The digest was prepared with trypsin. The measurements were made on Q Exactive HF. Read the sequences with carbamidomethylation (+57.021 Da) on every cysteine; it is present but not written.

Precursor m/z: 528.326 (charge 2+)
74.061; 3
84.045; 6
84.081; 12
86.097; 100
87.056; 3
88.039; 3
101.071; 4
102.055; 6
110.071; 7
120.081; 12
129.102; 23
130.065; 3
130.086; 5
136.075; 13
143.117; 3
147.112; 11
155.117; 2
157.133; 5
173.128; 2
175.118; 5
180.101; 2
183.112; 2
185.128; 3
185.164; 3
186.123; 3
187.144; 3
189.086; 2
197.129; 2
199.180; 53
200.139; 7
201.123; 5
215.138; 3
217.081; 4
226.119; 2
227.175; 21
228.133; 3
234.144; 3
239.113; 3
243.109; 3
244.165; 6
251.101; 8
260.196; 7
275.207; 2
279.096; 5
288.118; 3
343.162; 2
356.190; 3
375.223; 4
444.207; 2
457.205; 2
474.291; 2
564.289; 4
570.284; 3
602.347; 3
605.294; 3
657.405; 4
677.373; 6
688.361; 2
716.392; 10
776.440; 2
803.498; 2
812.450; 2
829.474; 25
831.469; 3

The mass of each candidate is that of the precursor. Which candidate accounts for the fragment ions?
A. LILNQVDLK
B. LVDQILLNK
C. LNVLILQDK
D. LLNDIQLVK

Answer A: LILNQVDLK. How many b and y ions match? 8 for A, 2 for B, 2 for C and 4 for D.

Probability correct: 99%
Fragment matches: 147.11 y1, 260.20 y2, 375.22 y3, 474.29 y4, 602.35 y5, 716.39 y6, 829.47 y7, 227.18 b2, 129.10 y1-H2O, 130.09 y1-NH3, 812.45 y7-NH3, 199.18 a2, 200.14 internal LN-CO, 228.13 internal LN, 243.11 internal NQ, 343.16 internal QVD, 356.19 internal LNQ, 457.21 internal NQVD, 84.05 Imm-Q-NH3, 84.08 Imm-K-NH3, 86.10 Imm-L/I, 87.06 Imm-N, 88.04 Imm-D, 101.07 Imm-Q